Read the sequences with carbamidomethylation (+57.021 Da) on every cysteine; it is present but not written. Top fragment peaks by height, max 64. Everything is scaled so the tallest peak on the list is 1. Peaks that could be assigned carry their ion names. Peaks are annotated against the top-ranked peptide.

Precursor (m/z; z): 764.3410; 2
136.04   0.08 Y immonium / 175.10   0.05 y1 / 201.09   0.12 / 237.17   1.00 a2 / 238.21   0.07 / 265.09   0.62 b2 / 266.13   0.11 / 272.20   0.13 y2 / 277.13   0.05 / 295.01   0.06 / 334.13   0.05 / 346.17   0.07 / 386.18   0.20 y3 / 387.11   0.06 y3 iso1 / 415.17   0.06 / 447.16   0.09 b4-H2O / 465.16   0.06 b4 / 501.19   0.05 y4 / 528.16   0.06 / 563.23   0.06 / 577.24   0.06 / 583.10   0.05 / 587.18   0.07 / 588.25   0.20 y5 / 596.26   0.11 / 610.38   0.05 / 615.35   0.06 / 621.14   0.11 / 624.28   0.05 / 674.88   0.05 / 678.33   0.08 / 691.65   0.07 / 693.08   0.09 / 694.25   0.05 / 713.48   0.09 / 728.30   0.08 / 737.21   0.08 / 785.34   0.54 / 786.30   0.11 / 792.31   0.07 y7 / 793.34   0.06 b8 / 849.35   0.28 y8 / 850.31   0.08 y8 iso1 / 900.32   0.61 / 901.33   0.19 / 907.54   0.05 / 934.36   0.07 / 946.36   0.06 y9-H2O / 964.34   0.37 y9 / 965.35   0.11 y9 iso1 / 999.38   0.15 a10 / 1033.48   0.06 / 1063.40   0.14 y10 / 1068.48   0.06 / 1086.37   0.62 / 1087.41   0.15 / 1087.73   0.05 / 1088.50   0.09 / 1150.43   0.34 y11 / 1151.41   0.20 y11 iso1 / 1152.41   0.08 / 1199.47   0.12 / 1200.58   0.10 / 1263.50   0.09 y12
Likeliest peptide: TYISVDGGM[+15.9949]SDNPR
Match probability: 99%
Molecular formula: C62H98N18O25S | Theoretical neutral mass: 1526.6671 Da | Precursor mass error: +0.2 ppm | Explained intensity: 49% | Source protein: Diaminopimelate decarboxylase (lysA, Q112C4)

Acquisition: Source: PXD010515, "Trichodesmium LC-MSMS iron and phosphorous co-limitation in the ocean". The sample analysed here came from Trichodesmium erythraeum IMS101. Sample conditions: strain: IMS101. Digested with trypsin. The instrument was Orbitrap Fusion. Low-resolution MS/MS; allow 0.5 m/z on fragment masses.